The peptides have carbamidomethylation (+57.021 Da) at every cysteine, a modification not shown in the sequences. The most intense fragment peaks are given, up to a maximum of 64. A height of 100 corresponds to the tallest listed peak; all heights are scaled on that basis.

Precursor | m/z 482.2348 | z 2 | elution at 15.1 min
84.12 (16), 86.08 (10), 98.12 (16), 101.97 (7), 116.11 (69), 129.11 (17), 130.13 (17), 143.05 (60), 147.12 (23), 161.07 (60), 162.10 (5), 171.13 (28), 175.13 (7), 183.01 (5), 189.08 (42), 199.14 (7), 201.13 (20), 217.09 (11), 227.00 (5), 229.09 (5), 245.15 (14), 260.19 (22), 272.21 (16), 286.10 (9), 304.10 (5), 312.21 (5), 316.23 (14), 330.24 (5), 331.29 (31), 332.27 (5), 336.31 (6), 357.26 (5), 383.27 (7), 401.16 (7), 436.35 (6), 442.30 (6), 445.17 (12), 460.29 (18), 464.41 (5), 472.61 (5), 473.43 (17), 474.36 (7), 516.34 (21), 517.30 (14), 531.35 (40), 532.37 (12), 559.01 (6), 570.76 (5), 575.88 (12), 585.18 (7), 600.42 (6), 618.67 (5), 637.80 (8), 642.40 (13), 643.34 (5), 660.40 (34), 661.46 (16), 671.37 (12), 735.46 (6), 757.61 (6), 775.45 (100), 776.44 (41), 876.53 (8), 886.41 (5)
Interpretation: STDEAEALK
Match probability: 99%
Mods: none; Formula: C39H66N10O18; Calculated monoisotopic mass: 962.4557 Da; Error: -0.6 ppm; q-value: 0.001; Protein match: Uncharacterized protein (TGME49_239300, S8GG84); Position in protein: 259-267; Protein's organism: Toxoplasma gondii; Order taken from the database: none
Fragment annotation:
84.12 16 ?
86.08 10 imm L/I
98.12 16 ?
101.97 7 ?
116.11 69 ?
129.11 17 y1-H2O+
130.13 17 ?
143.05 60 ?
147.12 23 y1+
161.07 60 a2+
162.10 5 ?
171.13 28 b2-H2O+
175.13 7 ?
183.01 5 ?
189.08 42 b2+
199.14 7 ?
201.13 20 ?
217.09 11 ?
227.00 5 ?
229.09 5 ?
245.15 14 ?
260.19 22 y2+
272.21 16 ?
286.10 9 b3-H2O+
304.10 5 b3+
312.21 5 ?
316.23 14 ?
330.24 5 ?
331.29 31 y3+
332.27 5 ?
336.31 6 ?
357.26 5 ?
383.27 7 ?
401.16 7 ?
436.35 6 ?
442.30 6 y4-H2O+
445.17 12 ?
460.29 18 y4+
464.41 5 ?
472.61 5 ?
473.43 17 prec-H2O++
474.36 7 ?
516.34 21 ?
517.30 14 ?
531.35 40 y5+
532.37 12 y5+ M+1
559.01 6 ?
570.76 5 ?
575.88 12 ?
585.18 7 ?
600.42 6 ?
618.67 5 ?
637.80 8 ?
642.40 13 y6-H2O+
643.34 5 ?
660.40 34 y6+
661.46 16 y6+ M+1
671.37 12 ?
735.46 6 ?
757.61 6 ?
775.45 100 y7+
776.44 41 y7+ M+1
876.53 8 y8+
886.41 5 ?

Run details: The specimen is from Toxoplasma gondii. The proteins were cleaved with trypsin. Measured on Orbitrap Eclipse. MS2 resolution: low (0.5 m/z tolerance).